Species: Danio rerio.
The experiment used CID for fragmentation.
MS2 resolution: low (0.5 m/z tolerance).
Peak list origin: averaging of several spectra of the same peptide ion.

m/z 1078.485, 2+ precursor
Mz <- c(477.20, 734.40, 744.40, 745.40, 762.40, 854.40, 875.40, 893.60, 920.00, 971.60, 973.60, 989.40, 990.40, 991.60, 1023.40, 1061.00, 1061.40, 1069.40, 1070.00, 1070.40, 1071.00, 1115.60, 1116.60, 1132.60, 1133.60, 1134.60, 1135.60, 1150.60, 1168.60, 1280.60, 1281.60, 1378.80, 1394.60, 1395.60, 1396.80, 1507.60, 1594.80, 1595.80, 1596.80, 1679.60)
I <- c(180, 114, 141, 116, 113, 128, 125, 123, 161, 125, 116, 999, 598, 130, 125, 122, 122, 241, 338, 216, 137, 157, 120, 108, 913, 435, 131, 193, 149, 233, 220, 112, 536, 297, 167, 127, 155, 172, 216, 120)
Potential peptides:
#1 GMEMLSINFGSPSAQEDSQK (prob. 99%)
Modifications: none | Elemental formula: C89H142N24O34S2 | Monoisotopic mass: 2154.9562 Da | Stretches of unproven order: G1-E3, G10-S11, P12-E16, D17-K20
Peak labels: 477.20 -> y4; 989.40 -> y9; 1133.60 -> y11; 1280.60 -> y12; 1394.60 -> y13; 1507.60 -> y14; 1594.80 -> y15; 854.40 -> y16^2; 920.00 -> y17^2; 762.40 -> b7; 1023.40 -> b9; 1679.60 -> b16; 875.40 -> y8-17; 744.40 -> b7-18; 734.40 -> y6 or a7; 1069.40 -> p-18^2; 990.40 -> y9 13C; 1134.60 -> y11 13C; 1281.60 -> y12 13C; 1395.60 -> y13 13C; 1595.80 -> y15 13C